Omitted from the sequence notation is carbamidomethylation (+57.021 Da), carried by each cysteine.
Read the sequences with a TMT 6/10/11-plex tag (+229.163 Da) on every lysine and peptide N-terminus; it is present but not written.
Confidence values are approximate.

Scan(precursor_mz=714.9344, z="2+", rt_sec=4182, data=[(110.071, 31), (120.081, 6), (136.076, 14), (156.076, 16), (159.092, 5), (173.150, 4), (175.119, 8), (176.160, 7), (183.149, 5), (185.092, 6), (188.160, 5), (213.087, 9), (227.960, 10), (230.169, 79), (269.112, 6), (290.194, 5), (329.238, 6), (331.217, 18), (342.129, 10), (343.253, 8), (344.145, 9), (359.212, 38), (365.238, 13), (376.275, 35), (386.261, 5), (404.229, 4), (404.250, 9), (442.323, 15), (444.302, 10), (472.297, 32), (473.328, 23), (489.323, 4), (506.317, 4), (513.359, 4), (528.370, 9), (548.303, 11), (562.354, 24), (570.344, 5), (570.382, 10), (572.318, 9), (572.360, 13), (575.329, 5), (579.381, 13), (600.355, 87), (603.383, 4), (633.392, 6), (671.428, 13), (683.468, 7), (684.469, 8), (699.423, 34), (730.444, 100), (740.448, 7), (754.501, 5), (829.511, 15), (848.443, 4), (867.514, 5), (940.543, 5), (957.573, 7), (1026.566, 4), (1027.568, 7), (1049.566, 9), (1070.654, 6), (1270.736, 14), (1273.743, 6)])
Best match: EIQVPAWK
Confidence in the match: 99%
Modified residues: only the fixed ones
Molecular formula: C62[13C]8H111N13[15N]2O16
Precursor error: +0.0 ppm
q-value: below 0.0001
Protein: IP17715p (Dmel\CG15615, A1ZAJ7)
Residues: 124-131
Protein's organism: Drosophila melanogaster
Order not shown by the fragments: none
Labelled peaks: 376.275 -> y1 +K; 562.354 -> y2 +W; 633.392 -> y3 +A; 730.444 -> y4 +P; 829.511 -> y5 +V; 957.573 -> y6 +Q; 1070.654 -> y7 +I; 359.212 -> b1 +E; 472.297 -> b2 +I; 600.355 -> b3 +Q; 699.423 -> b4 +V; 867.514 -> b6 +PA; 940.543 -> y6-17; 331.217 -> a1; 444.302 -> a2; 572.360 -> a3; 671.428 -> a4; 159.092 -> imm W; 230.169 -> tag ion

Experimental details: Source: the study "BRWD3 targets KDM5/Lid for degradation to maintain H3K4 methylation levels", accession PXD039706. The sample was prepared from Drosophila melanogaster. Sample conditions: material: embryos; time: 18-24 h after egg laying; extract: anti-HA immunoprecipitation; mixed conditions: BRWD3-HA IP and Oregon-R control IP, 3 replicates each. Proteins were proteolysed with trypsin. How were the spectra acquired? On Orbitrap Fusion, using HCD.